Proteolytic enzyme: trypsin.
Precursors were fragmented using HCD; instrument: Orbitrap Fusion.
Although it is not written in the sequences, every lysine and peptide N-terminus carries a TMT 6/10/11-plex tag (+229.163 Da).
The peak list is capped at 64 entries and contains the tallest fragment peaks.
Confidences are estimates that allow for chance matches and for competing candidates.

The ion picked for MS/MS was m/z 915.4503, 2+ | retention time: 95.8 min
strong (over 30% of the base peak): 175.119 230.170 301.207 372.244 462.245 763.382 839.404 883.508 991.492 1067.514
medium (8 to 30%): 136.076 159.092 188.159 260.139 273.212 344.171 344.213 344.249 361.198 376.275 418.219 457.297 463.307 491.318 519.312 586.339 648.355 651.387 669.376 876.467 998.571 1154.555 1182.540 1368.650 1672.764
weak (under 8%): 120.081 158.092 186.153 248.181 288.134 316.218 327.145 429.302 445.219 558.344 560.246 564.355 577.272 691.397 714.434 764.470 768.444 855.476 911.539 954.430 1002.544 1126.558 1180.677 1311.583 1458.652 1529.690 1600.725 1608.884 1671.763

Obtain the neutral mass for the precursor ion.
Subtract 1.00728 from the m/z and multiply the result by 2: 1828.886 Da.

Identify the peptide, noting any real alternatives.
AAFEDIDYVDTWR, 99%

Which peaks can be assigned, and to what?
imm(F) 120.081
imm(Y) 136.076
y1-17 158.092
imm(W) 159.092
y1 175.119
tag ion 230.170
int TW-28 260.139
a1 273.212
int TW 288.134
b1 301.207
y2-17 344.171
a2 344.249
y2 361.198
b2 372.244
y3-17 445.219
y3 462.245
a3 491.318
b3 519.312
y4-17 560.246
y4 577.272
b4 648.355
b5 763.382
y6 839.404
b6 876.467
y7 954.430
b7 991.492
y8 1067.514
a8 1126.558
b8 1154.555
y9 1182.540
y10 1311.583
b10 1368.650
y11 1458.652
y12 1529.690
Looks chimeric with: NLEM[Oxidation]VSFLSTSK (2+), giving y1 376.275, b2 457.297, y2 463.307, y3 564.355, b3 586.339, y4 651.387, y5 764.470, y6 911.539, y7 998.571